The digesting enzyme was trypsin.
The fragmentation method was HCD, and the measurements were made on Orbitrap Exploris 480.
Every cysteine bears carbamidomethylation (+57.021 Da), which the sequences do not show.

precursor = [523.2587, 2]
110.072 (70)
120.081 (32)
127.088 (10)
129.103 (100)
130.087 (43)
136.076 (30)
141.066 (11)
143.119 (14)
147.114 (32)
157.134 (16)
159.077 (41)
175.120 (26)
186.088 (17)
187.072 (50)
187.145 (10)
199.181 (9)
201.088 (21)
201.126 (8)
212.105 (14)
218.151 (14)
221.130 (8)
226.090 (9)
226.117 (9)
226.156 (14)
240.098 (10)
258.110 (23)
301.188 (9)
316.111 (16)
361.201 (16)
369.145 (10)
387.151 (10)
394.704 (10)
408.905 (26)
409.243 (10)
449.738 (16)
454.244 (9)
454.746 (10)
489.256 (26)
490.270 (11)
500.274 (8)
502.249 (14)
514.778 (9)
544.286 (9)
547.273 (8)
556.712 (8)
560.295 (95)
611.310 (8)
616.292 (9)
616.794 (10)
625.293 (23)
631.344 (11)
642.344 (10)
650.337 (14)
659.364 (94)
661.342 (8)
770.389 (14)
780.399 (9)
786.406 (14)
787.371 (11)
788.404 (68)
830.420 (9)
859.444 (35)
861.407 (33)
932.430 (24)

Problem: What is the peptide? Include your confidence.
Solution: {"AN(deam)AEVAQWR": "98%"}

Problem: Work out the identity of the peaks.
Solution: 560.295: y(4), 659.364: y(5), 788.404: y(6), 187.072: b(2), 159.077: a(2), 859.444: y(7), 175.120: y(1), 489.256: y(3), 258.110: b(3), 361.201: y(2), 770.389: y(6)-H2O, 394.704: y(6)^2+, 642.344: y(5)-NH3, 240.098: b(3)-H2O, 369.145: b(4)-H2O, 387.151: b(4)

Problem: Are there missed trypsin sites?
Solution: Zero.

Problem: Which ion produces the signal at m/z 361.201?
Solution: m/z 361.201 is due to y(2), that is, the last 2 residues (WR), charge 1+.

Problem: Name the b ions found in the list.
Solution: b2, b3 and b4.